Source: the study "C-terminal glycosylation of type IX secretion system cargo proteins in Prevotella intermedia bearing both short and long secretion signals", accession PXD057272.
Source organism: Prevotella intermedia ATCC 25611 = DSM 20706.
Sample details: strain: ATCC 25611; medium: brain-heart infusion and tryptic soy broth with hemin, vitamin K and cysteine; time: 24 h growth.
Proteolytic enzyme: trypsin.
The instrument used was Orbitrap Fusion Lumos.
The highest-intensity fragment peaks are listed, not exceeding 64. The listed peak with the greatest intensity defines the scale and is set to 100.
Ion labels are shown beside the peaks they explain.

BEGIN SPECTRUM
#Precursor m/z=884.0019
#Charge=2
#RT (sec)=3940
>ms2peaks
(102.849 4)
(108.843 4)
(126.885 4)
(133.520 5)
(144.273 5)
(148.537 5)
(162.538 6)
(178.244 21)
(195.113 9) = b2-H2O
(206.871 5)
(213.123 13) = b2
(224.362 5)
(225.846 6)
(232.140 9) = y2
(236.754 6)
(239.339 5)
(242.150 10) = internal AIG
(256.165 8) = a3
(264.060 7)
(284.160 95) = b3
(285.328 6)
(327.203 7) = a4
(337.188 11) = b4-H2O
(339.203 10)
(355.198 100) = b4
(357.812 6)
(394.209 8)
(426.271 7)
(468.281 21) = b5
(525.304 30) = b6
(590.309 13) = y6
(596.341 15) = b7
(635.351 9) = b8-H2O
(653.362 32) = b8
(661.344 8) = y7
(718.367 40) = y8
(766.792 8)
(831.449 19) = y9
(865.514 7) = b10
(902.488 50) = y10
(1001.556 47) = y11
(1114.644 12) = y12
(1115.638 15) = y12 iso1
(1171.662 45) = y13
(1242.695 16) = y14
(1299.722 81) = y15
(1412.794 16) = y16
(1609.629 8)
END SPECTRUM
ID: (ac)-LGAAIGAGLVAIGAGMGIGR
ID confidence: strong
Mods: acetylation on the N-terminus; Calculated mass: 1765.9873 Da; Mass error: +1.1 ppm; Share of listed intensity explained: 84%; From protein: ATP synthase subunit c (atpE, A0A0H5BKT8); Protein positions: 14-33; Protein's organism: Prevotella intermedia; Measured neutral mass: 1765.989 Da; Residues the ladder does not order: L1-G2, G15-I18, G19-R20